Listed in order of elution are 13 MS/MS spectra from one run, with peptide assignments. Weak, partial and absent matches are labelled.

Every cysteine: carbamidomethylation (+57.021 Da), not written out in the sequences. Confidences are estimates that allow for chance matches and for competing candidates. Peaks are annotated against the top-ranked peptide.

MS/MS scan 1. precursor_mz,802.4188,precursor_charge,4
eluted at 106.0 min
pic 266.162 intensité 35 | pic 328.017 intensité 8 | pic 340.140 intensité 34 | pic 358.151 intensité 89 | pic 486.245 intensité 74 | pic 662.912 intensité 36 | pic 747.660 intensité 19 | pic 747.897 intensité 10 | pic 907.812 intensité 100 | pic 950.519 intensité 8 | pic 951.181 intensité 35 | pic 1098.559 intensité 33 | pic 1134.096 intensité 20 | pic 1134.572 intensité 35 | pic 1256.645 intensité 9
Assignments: [(266.162, "int(HK)"), (340.140, "b3-H2O"), (358.151, "b3"), (486.245, "b4"), (907.812, "y26+++"), (950.519, "y27+++"), (1098.559, "y21++"), (1134.096, "y22++"), (1256.645, "b12")]
Leading candidate: GYHKPIMLAGGMGNIREDHVQKGEITVGAK
Estimated confidence: 60%

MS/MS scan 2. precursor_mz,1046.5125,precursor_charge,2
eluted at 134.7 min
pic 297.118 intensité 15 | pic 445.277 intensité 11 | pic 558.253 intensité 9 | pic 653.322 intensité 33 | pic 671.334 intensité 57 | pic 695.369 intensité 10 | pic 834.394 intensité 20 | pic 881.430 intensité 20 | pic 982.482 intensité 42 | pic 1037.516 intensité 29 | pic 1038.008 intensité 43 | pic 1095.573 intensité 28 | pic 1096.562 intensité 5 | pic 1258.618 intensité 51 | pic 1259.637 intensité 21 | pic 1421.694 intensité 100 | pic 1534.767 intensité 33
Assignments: [(297.118, "b3-H2O"), (445.277, "y4"), (558.253, "b5"), (653.322, "b6-H2O"), (671.334, "b6"), (695.369, "y6"), (834.394, "b7"), (881.430, "y8"), (982.482, "y9"), (1037.516, "p-H2O++"), (1038.008, "p-NH3++"), (1095.573, "y10"), (1258.618, "y11"), (1421.694, "y12"), (1534.767, "y13")]
Leading candidate: EGQDKIYYLTGESYAQVK
Estimated confidence: 90%
Bonds covered: 8 of 17
Organism: Pseudomonas putida

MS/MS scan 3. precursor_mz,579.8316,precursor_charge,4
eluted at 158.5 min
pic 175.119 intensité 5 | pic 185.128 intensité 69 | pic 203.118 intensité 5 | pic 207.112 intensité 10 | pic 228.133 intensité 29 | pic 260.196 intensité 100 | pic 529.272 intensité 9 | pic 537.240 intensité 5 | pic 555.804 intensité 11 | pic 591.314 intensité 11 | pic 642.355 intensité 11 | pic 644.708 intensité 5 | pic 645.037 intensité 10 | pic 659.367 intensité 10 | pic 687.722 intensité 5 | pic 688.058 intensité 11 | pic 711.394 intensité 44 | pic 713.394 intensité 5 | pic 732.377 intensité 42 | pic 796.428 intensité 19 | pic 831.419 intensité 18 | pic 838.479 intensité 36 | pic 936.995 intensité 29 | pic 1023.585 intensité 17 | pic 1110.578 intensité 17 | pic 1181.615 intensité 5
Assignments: [(185.128, "b2"), (228.133, "int(NL)"), (260.196, "y2"), (555.804, "y11++"), (591.314, "y12++"), (642.355, "y6-NH3"), (644.708, "y19+++"), (645.037, "y19+++ isotope"), (659.367, "y6"), (687.722, "y20+++"), (688.058, "y20+++ isotope"), (711.394, "y21+++"), (713.394, "b7"), (796.428, "y7"), (1110.578, "y11"), (1181.615, "y12")]
Leading candidate: ALAEATRIPVIASGGIHNLGDIK
Estimated confidence: 90%
Bonds covered: 9 of 22
Organism: Pseudomonas putida

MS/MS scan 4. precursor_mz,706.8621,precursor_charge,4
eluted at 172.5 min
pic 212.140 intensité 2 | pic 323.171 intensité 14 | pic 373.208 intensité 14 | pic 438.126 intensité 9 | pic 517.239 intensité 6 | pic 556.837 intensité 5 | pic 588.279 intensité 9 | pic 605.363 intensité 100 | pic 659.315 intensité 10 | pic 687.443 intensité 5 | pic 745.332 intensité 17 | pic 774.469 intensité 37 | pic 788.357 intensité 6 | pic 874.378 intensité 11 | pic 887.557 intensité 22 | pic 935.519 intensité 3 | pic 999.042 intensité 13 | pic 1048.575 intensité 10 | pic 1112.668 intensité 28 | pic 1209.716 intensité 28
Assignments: [(323.171, "int(PPQ)"), (556.837, "y10++"), (605.363, "y11++"), (687.443, "y6"), (774.469, "y7"), (887.557, "y8"), (999.042, "y19++"), (1048.575, "y20++"), (1112.668, "y10"), (1209.716, "y11")]
Leading candidate: ANNGDAWVEAAGKEMAPPQISAEVLKK
Estimated confidence: 90%
Bonds covered: 7 of 26
Organism: Pseudomonas putida

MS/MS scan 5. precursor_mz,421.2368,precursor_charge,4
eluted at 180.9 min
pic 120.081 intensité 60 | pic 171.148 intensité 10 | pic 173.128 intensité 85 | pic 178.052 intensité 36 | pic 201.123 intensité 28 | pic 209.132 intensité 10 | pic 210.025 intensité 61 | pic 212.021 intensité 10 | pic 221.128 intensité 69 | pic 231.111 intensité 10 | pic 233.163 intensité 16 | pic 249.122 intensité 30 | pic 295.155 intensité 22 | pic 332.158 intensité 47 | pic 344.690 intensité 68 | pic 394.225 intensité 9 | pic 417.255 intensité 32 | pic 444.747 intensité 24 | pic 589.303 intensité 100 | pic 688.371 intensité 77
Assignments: [(120.081, "immonium F"), (173.128, "int(TV-CO)"), (201.123, "int(TV)"), (209.132, "y4++"), (221.128, "int(FT-CO)"), (231.111, "int(FT-H2O)"), (233.163, "a2"), (249.122, "int(FT)"), (295.155, "y6++"), (344.690, "y7++"), (394.225, "y8++"), (417.255, "y4"), (444.747, "y9++"), (589.303, "y6"), (688.371, "y7")]
Leading candidate: IFTFTALTVVGDGKGR
Estimated confidence: 90%
Bonds covered: 5 of 15
Organism: Pseudomonas putida

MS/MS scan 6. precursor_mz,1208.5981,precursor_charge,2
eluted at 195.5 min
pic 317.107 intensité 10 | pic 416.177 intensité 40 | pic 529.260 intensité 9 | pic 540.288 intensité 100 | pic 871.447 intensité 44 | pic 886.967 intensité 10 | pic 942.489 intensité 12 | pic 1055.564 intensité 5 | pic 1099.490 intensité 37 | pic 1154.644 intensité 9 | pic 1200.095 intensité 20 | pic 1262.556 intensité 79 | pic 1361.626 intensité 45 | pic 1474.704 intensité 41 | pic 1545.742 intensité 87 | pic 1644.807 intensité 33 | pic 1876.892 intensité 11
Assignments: [(317.107, "b3"), (416.177, "b4"), (529.260, "b5"), (540.288, "y5"), (871.447, "b8"), (886.967, "y16++"), (942.489, "b9"), (1055.564, "b10"), (1099.490, "y10"), (1154.644, "b11"), (1200.095, "p-NH3++"), (1262.556, "y11"), (1361.626, "y12"), (1474.704, "y13"), (1545.742, "y14"), (1644.807, "y15"), (1876.892, "b17")]
Leading candidate: DSNVLDKVALVYGQMNEPPGNR
Estimated confidence: 99%
Bonds covered: 11 of 21
Organism: Pseudomonas putida

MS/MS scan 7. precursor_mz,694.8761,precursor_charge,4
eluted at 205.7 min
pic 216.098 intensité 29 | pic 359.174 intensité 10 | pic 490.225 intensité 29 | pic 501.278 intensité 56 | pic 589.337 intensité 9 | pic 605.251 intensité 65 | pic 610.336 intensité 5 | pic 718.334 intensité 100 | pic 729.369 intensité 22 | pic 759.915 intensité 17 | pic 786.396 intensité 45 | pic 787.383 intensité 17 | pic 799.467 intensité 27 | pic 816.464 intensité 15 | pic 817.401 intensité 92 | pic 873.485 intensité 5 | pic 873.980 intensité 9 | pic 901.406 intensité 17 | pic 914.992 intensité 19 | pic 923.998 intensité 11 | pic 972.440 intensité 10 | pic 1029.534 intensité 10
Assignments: [(216.098, "int(NT)"), (490.225, "y4"), (605.251, "y5"), (718.334, "y6"), (759.915, "b14++"), (816.464, "b15++"), (817.401, "y7"), (873.485, "b16++"), (873.980, "b16++ isotope"), (914.992, "b17-H2O++"), (923.998, "b17++")]
Leading candidate: IQQHLDKGTLVLDGLNTLVLDEADR
Estimated confidence: 90%
Bonds covered: 8 of 24
Organism: Pseudomonas putida

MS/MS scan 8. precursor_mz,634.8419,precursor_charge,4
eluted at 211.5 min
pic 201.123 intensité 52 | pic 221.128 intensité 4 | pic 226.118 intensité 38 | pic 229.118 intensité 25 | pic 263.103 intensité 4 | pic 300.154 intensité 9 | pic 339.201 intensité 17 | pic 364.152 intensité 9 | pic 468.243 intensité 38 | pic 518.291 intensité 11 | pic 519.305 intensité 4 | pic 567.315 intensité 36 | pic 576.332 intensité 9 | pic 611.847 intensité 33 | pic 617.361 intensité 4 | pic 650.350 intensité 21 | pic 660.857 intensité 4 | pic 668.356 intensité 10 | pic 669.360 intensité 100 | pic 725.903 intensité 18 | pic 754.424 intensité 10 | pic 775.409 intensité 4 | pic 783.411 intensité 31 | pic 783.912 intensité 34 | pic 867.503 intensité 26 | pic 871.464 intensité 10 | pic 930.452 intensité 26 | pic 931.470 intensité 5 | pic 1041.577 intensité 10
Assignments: [(201.123, "int(VT)"), (226.118, "int(PQ)"), (229.118, "int(EV)"), (263.103, "int(FD)"), (300.154, "int(IDA)"), (339.201, "int(PQI)"), (364.152, "int(TFD)"), (468.243, "int(PQIE)"), (518.291, "y5"), (519.305, "y10++"), (567.315, "int(PQIEV)"), (576.332, "y11++"), (611.847, "y12++"), (617.361, "y6"), (668.356, "int(PQIEVT)"), (669.360, "y13++"), (725.903, "y14++"), (754.424, "y7"), (783.411, "y15++"), (783.912, "y15++ isotope"), (867.503, "y8")]
Leading candidate: GVPQIEVTFDIDANGILHVGAKDK
Estimated confidence: 90%
Bonds covered: 10 of 23
Organism: Pseudomonas putida

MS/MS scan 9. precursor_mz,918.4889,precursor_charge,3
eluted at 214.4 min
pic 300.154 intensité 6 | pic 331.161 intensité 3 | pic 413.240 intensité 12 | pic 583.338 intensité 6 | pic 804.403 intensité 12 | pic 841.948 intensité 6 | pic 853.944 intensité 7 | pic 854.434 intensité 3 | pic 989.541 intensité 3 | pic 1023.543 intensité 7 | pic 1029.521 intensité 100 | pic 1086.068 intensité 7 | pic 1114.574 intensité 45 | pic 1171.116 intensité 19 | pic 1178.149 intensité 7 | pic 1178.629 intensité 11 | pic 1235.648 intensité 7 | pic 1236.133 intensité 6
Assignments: [(300.154, "int(GLE)"), (413.240, "b4"), (583.338, "b6"), (841.948, "y15++"), (1029.521, "y18++"), (1086.068, "y19++"), (1114.574, "y20++"), (1171.116, "y21++"), (1235.648, "y22++")]
Leading candidate: IGLELGLPYDMVYRHPFPGPGLGVR
Estimated confidence: 45%
Close rivals: LGLELGLPYDMVYRHPFPGPGLGVR 45%

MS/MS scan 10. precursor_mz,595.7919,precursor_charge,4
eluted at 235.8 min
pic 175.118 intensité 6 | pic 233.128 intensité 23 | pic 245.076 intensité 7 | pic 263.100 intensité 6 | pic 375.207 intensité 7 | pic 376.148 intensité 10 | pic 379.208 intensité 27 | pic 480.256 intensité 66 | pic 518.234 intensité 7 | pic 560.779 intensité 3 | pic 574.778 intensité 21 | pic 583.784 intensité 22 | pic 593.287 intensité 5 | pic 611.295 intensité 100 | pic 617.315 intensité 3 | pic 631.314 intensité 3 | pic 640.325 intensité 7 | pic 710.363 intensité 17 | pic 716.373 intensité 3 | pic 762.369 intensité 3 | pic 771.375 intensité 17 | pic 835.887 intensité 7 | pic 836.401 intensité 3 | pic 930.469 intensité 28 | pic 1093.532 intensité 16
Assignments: [(175.118, "y1"), (245.076, "int(DE)"), (263.100, "int(FD)"), (379.208, "y3"), (480.256, "y4"), (518.234, "b9-H2O++"), (574.778, "b10-H2O++"), (583.784, "b10++"), (593.287, "y5-H2O"), (611.295, "y5"), (631.314, "b11-H2O++"), (640.325, "b11++"), (710.363, "y6"), (762.369, "b13-H2O++"), (771.375, "b13++"), (835.887, "b14++")]
Leading candidate: EQCDKHGVVLIFDEVMTGFR
Estimated confidence: 90%
Bonds covered: 8 of 19
Organism: Pseudomonas putida

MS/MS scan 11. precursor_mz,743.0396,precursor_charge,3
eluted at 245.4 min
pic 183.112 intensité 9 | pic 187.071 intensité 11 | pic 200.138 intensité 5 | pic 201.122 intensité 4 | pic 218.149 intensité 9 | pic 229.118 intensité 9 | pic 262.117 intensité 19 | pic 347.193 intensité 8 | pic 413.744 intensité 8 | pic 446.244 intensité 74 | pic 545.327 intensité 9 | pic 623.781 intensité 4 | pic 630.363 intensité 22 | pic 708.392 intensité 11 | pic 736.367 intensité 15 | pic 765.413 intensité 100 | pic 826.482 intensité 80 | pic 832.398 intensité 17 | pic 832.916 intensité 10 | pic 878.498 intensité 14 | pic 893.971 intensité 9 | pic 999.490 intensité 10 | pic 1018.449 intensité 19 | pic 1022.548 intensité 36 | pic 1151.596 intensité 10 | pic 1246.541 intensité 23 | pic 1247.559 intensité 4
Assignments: [(187.071, "int(EG)"), (200.138, "y2-H2O"), (201.122, "y2-NH3"), (218.149, "y2"), (229.118, "int(VE)"), (262.117, "b2"), (347.193, "y3"), (545.327, "y5"), (708.392, "y6"), (765.413, "y7"), (878.498, "y8"), (1022.548, "y10"), (1151.596, "y11")]
Leading candidate: FNLNSVLCGAEGSLGYVVEAK
Estimated confidence: 90%
Bonds covered: 9 of 20
Organism: Pseudomonas putida

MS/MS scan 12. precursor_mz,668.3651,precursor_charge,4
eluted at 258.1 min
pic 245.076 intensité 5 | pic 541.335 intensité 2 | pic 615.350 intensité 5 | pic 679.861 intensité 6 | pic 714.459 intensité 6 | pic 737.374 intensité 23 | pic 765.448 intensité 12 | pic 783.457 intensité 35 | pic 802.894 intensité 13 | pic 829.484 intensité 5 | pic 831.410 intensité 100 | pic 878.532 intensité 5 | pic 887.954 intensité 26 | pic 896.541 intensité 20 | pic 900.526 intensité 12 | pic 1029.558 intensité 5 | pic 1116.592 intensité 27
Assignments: [(245.076, "int(DE)"), (615.350, "y11++"), (679.861, "y12++"), (714.459, "y6"), (737.374, "y13++"), (765.448, "b7-H2O"), (783.457, "b7"), (802.894, "y14++"), (829.484, "y7"), (831.410, "y15++"), (878.532, "b8-H2O"), (887.954, "y16++"), (896.541, "b8"), (900.526, "y8"), (1029.558, "y9"), (1116.592, "y10")]
Leading candidate: ELKDIIAILGMDELSEADKQLVAR
Estimated confidence: 99%
Bonds covered: 12 of 23
Organism: Pseudomonas putida

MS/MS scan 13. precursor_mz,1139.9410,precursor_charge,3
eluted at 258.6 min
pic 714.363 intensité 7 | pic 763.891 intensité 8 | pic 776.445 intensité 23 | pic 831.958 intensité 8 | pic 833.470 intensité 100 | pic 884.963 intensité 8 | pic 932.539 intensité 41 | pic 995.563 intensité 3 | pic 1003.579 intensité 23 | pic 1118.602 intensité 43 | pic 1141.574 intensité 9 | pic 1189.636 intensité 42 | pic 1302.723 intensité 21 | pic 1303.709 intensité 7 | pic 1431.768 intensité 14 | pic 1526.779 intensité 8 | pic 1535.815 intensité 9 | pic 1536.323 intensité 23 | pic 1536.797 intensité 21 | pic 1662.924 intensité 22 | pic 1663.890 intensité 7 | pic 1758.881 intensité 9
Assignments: [(776.445, "y7"), (833.470, "y8"), (932.539, "y9"), (1003.579, "y10"), (1118.602, "y11"), (1189.636, "y12"), (1302.723, "y13"), (1431.768, "y14"), (1535.815, "y30++"), (1536.323, "y30++ isotope")]
Leading candidate: ALYPDAAILVHPESPEAVIELADAVGSTSQLIK
Estimated confidence: 90%
Bonds covered: 9 of 32
Organism: Pseudomonas putida

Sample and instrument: Sample organism: Pseudomonas putida KT2440. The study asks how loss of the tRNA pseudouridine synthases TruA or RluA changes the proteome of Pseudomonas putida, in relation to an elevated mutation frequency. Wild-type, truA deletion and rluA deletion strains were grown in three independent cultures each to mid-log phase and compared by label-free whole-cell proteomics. Sample details: strain: PaW85 (KT2440 isogenic); material: whole cells; genotype: wild type; medium: M9 glucose + casamino acids; time: mid-log phase. The digestion used trypsin. What were the spectra measured on? LTQ Orbitrap XL.